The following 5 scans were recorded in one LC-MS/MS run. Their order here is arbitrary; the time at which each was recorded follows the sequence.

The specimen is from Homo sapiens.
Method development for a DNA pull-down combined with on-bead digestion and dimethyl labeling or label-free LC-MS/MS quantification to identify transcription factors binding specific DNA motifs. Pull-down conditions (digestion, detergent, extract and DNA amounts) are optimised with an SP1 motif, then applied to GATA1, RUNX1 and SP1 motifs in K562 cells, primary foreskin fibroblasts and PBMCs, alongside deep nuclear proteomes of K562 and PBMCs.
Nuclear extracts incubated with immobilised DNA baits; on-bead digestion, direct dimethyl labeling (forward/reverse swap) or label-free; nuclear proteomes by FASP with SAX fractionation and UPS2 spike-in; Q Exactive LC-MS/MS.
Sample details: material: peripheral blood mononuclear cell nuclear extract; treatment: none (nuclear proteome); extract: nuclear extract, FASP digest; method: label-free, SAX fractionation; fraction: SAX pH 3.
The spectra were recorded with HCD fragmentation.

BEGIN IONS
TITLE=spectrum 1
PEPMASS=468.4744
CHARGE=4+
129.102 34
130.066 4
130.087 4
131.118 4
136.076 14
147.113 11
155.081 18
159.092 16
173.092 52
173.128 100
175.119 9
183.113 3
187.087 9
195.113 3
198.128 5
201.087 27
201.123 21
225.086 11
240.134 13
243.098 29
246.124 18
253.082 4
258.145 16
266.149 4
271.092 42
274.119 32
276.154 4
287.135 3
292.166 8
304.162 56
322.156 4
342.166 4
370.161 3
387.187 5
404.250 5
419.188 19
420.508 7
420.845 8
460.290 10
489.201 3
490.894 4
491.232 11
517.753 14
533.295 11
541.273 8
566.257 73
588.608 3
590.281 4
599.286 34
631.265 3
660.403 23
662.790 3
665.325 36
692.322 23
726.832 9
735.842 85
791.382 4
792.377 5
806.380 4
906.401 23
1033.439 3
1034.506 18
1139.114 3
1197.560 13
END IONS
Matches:
1) AESLSWYKDEEEKEK (confidence 99%)
Annotated peaks:
y1	147.113
y2	276.154
y3	404.250
y4	533.295
y6	791.382
y7	906.401
y8	1034.506
y8^2	517.753
y9	1197.560
y9^2	599.286
y10^2	692.322
y11^2	735.842
y11^3	490.894
y12^2	792.377
b2	201.087
y1-18	129.102
y1-17	130.087
y2-18	258.145
y2-17^2	130.066
y6-18^2	387.187
y9-18^2	590.281
y11-18^2	726.832
a2	173.092
imm Y	136.076
imm W	159.092
RT (min): 38.4

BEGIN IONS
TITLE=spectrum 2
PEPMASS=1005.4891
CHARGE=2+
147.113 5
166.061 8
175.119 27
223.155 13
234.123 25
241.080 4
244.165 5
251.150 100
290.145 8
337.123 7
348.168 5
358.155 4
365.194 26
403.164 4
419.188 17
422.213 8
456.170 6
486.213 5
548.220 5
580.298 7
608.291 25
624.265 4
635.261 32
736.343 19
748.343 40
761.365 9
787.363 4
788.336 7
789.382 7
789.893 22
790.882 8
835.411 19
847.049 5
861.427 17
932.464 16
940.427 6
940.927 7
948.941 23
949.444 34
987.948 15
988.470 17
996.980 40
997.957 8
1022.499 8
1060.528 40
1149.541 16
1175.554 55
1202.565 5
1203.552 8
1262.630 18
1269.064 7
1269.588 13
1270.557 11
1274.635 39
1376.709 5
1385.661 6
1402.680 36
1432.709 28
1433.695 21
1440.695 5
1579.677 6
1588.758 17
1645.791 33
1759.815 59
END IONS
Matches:
1) LHNGWQVDQAILSEEDR (confidence 99%)
Annotated peaks:
y1	175.119
y2	290.145
y3	419.188
y5	635.261
y6	748.343
y7	861.427
y8	932.464
y9	1060.528
y10	1175.554
y11	1274.635
y12	1402.680
y13	1588.758
y14	1645.791
y15	1759.815
y16^2	948.941
b2	251.150
b3	365.194
b4	422.213
b5	608.291
b6	736.343
b7	835.411
b10	1149.541
b11	1262.630
y12-17	1385.661
y16-17^2	940.427
b3-17	348.168
a2	223.155
a5	580.298
p-17^2	996.980
y16-17^2 iso1	940.927
y16^2 iso1	949.444
RT (min): 102.0

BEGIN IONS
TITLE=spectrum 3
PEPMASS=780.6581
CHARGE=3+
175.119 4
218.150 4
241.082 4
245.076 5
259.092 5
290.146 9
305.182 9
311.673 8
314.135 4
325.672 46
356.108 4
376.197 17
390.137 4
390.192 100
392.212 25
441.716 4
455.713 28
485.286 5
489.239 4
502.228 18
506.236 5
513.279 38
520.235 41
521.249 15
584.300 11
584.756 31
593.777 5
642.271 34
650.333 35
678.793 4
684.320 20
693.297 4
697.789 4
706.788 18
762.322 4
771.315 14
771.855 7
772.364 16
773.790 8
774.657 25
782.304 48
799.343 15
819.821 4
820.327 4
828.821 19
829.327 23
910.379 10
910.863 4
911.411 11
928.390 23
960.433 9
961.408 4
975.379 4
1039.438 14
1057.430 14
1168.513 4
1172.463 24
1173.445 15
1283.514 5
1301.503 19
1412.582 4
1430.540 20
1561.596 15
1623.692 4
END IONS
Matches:
1) RGLGEHEMEEDEEDYESSAK (confidence 99%)
Annotated peaks:
y2	218.150
y3	305.182
y4	392.212
y5	521.249
y6	684.320
y7	799.343
y8	928.390
y9	1057.430
y10	1172.463
y11	1301.503
y12	1430.540
y13	1561.596
b5	513.279
b6	650.333
b6^2	325.672
b7^2	390.192
b8^2	455.713
b9^2	520.235
b10	1168.513
b10^2	584.756
b11	1283.514
b11^2	642.271
b12	1412.582
b12^2	706.788
b13^2	771.315
b14^2	828.821
y8-18	910.379
y9-18	1039.438
b12-18^2	697.789
b14-18^2	819.821
b14-17^2	820.327
a5	485.286
p-18^3	774.657
int EE-18	241.082
int ED	245.076
int EE	259.092
b14^2 iso1	829.327
RT (min): 38.7

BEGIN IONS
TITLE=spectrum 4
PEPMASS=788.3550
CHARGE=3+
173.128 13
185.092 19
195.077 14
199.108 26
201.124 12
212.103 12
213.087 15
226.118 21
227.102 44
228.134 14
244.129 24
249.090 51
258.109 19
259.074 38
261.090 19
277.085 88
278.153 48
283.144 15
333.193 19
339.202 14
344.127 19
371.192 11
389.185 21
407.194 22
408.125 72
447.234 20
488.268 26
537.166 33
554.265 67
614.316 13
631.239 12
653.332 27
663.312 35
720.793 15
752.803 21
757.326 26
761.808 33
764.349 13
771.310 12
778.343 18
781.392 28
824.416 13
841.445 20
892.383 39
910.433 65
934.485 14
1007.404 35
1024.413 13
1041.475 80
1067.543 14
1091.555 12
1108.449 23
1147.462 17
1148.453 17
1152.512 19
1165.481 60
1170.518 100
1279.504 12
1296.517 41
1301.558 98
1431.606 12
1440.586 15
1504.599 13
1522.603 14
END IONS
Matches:
1) GVSLQELNPEMGTDNDSENWK (confidence 99%)
Annotated peaks:
y2	333.193
y3	447.234
y5	663.312
y6	778.343
y7	892.383
y8	1007.404
y9	1108.449
y10	1165.481
y11	1296.517
y13	1522.603
y13^2	761.808
b3	244.129
b6	614.316
b8	841.445
b10	1067.543
y10-18	1147.462
y10-17	1148.453
y11-17	1279.504
y13-18	1504.599
y13-18^2	752.803
b3-18	226.118
b4-18	339.202
b8-17	824.416
int LQE	371.192
int PEMGTD	631.239
Probable co-eluting peptide: M[Oxidation]EMEMEQVFEMK/2 at m/z 789.32, with b2 277.085, y2 278.153, y3 407.194, b3 408.125, b4 537.166, y4 554.265, y5 653.332, y6 781.392, y7 910.433, y8 1041.475, y9 1170.518, y10 1301.558
RT (min): 136.4

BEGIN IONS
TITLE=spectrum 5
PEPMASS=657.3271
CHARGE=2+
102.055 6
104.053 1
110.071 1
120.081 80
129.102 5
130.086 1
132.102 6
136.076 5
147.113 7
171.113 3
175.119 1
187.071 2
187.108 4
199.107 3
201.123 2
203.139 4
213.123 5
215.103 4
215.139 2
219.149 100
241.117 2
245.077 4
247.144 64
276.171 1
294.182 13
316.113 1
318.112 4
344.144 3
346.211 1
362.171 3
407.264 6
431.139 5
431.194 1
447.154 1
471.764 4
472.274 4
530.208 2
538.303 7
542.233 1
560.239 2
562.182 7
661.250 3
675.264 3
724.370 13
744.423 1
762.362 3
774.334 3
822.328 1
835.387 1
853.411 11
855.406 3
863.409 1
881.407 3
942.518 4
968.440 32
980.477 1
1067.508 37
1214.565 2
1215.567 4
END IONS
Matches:
1) VFVDEGEMIFK (confidence 99%)
Annotated peaks:
y1	147.113
y2	294.182
y3	407.264
y4	538.303
y6	724.370
y7	853.411
y8	968.440
y9	1067.508
y10	1214.565
b2	247.144
b3	346.211
y1-18	129.102
y1-17	130.086
y2-18	276.171
a2	219.149
int EG	187.071
int VD-28	187.108
int VD	215.103
int DE	245.077
int EGE	316.113
int GEM	318.112
int VDE	344.144
int FVD	362.171
int DEGE	431.139
int GEMI	431.194
int EGEM	447.154
imm E	102.055
imm M	104.053
imm F	120.081
RT (min): 136.7